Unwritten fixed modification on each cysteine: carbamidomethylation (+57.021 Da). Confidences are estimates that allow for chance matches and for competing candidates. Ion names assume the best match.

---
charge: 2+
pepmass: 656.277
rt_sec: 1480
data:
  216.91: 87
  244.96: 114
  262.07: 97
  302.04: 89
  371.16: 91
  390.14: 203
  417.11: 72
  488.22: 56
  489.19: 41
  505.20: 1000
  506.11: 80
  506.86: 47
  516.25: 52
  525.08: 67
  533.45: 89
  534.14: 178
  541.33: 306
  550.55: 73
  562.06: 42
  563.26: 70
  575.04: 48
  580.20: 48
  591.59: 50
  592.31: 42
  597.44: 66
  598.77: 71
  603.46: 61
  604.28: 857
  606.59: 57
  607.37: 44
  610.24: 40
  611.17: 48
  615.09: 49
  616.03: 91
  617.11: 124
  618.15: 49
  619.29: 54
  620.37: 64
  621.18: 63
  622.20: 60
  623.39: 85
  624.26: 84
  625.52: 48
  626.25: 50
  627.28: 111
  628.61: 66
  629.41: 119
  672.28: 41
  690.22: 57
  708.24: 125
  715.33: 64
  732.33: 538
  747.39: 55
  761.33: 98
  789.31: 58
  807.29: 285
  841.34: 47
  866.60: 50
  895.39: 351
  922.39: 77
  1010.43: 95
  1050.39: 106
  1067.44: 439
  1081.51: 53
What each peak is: 216.91 a2+, 244.96 b2+, 262.07 y2+, 302.04 b3+, 390.14 y3+, 417.11 b4+, 488.22 y4-NH3+, 505.20 y4+, 506.11 y4+ 13C, 534.14 y9++, 562.06 b5-H2O+, 580.20 b5+, 598.77 y10++, 604.28 y5+, 690.22 b6-H2O+, 708.24 b6+, 715.33 y6-NH3+, 732.33 y6+, 789.31 b7-H2O+, 807.29 b7+, 895.39 y7+, 922.39 b8+, 1010.43 y8+, 1050.39 b9+, 1067.44 y9+
Best hit: DEGS(+27.99)YQVDQSR, probability 0.90
Modified residues: formylation on S4
Share of listed intensity explained: 65%
Cleavages seen: 9 of 10
Observed mass: 1310.539 Da
Order not shown by the fragments: S10-R11

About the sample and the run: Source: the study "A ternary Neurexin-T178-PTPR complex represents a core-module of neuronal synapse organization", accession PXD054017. Species listed for the study: Mus musculus and Rattus norvegicus. The digest was prepared with trypsin. Peptide fragmentation: CID. The fragment scans are low resolution (about ±0.5 m/z).